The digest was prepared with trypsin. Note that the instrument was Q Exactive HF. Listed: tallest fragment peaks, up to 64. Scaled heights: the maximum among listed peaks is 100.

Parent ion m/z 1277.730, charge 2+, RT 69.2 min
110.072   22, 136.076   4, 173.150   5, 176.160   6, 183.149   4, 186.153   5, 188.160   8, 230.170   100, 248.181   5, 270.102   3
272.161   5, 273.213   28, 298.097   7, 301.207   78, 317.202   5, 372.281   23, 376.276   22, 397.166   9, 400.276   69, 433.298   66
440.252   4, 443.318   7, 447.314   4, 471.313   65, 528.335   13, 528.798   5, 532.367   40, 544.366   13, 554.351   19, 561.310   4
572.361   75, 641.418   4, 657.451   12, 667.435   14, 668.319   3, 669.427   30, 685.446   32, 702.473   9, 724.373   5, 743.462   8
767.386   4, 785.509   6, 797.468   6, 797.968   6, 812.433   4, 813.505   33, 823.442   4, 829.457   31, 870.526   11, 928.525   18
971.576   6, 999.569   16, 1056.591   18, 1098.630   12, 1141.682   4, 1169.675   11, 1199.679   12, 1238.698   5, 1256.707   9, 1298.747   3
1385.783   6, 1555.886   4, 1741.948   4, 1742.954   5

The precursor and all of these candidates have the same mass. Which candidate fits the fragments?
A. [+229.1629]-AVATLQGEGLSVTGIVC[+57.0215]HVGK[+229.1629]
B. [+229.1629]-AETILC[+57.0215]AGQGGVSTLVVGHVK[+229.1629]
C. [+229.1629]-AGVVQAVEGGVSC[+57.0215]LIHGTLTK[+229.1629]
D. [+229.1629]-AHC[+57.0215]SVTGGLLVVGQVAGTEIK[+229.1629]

The answer is [+229.1629]-AVATLQGEGLSVTGIVC[+57.0215]HVGK[+229.1629], option A.

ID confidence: almost certain, 99%
Annotated peaks: y1 376.276, y2 433.298, y3 532.367, y4 669.427, y5 829.457, y6 928.525, y8 1098.630, y9 1199.679, y10 1298.747, y11 1385.783, y13 1555.886, y15 1741.948, b1 301.207, b2 400.276, b3 471.313, b4 572.361, b5 685.446, b6 813.505, b7 870.526, b8 999.569, b9 1056.591, b10 1169.675, b11 1256.707, y5-NH3 812.433, b4-H2O 554.351, b5-H2O 667.435, b11-H2O 1238.698, a1 273.213, a2 372.281, a3 443.318, a4 544.366, a5 657.451, a6 785.509, a8 971.576, a10 1141.682, int(C[+57.0215]H-CO) 270.102, int(VAT) 272.161, int(C[+57.0215]H) 298.097, int(VC[+57.0215]H) 397.166, H immonium 110.072, cleaved tag 230.170, y15 iso1 1742.954